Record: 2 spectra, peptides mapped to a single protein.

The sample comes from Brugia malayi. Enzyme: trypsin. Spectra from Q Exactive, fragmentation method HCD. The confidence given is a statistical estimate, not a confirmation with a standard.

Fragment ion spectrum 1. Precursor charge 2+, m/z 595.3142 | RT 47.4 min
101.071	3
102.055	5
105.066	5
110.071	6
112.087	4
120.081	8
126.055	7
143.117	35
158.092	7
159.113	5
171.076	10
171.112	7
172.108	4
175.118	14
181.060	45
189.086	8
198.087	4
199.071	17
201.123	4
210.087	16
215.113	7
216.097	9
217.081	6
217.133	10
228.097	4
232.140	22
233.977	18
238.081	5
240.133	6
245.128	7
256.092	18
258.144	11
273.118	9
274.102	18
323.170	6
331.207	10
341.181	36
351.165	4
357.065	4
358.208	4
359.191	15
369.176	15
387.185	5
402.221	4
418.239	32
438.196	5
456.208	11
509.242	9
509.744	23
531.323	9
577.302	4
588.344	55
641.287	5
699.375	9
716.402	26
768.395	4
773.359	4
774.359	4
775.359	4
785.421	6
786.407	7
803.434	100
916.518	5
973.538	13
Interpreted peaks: 803.434 is y8+, 588.344 is y6+, 143.117 is int. GI-CO, 418.239 is y4+, 716.402 is y7+, 232.140 is y2+, 274.102 is b3+, 256.092 is b3-H2O+, 199.071 is b2-H2O+, 369.176 is b4-H2O+, 359.191 is a4+, 175.118 is y1+, 973.538 is y10+, 456.208 is b5-H2O+, 258.144 is int. SGI, 331.207 is y3+, 699.375 is y7-NH3+, 216.097 is int. SQ, 273.118 is int. SQG, 531.323 is y5+, 189.086 is a2+, 158.092 is y1-NH3+, 215.113 is y2-NH3+, 171.112 is int. GI, 786.407 is y8-NH3+, 217.081 is b2+, 785.421 is y8-H2O+, 240.133 is int. SGI-H2O, 641.287 is b7-H2O+, 387.185 is b4+, 916.518 is y9+, 102.055 is a1+, 198.087 is int. SQ-H2O, 201.123 is int. IS, 112.087 is imm. R-NH3, 402.221 is y8++, 101.071 is imm. Q
Suggested sequence: ESGISQGLSVGR
Conf.: very high
Other possibilities: -

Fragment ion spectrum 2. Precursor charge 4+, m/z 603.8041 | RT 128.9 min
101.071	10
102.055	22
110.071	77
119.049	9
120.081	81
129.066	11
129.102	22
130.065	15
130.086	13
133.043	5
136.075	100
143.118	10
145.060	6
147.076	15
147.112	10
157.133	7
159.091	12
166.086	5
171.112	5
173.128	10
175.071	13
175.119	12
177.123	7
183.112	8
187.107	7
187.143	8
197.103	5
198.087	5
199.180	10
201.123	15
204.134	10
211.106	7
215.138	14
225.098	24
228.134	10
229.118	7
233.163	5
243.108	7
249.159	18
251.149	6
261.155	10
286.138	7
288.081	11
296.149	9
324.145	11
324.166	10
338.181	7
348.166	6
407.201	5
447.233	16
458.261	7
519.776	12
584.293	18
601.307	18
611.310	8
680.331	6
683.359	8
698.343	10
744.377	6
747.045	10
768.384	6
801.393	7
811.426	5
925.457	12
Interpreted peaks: 136.075 is imm. Y, 110.071 is imm. H, 225.098 is int. SH, 129.102 is y1-H2O+, 601.307 is y10++, 584.293 is y5+, 447.233 is y4+, 201.123 is int. LS, 147.076 is a2+, 130.086 is y1-NH3+, 175.071 is b2+, 519.776 is y9++, 159.091 is imm. W, 925.457 is y8+, 324.145 is int. HW, 288.081 is int. DGD, 173.128 is int. LS-CO, 324.166 is int. VSH, 101.071 is imm. Q, 147.112 is y1+, 204.134 is y2+, 228.134 is int. LN, 698.343 is b7+, 261.155 is y3+, 296.149 is int. HW-CO, 183.112 is int. LS-H2O, 611.310 is b6+, 683.359 is y6+, 801.393 is b15++, 187.107 is y2-NH3+, 338.181 is int. SHL, 286.138 is int. IDG, 229.118 is int. ID, 243.108 is int. NQ, 744.377 is b14++, 251.149 is int. HL, 680.331 is b7-H2O+, 811.426 is b8+, 197.103 is int. SH-CO
Suggested sequence: SSVSHLSIDGDLYLNQVHWGGK
Conf.: very high
Other possibilities: -

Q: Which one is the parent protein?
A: Galectin (bma-lec-1, A0A0K0JMF7).

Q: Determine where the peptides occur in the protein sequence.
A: SSVSHLSIDGDLYLNQVHWGGK (123-144), ESGISQGLSVGR (151-162).

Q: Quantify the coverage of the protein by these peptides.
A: 34 of 277 residues (12%).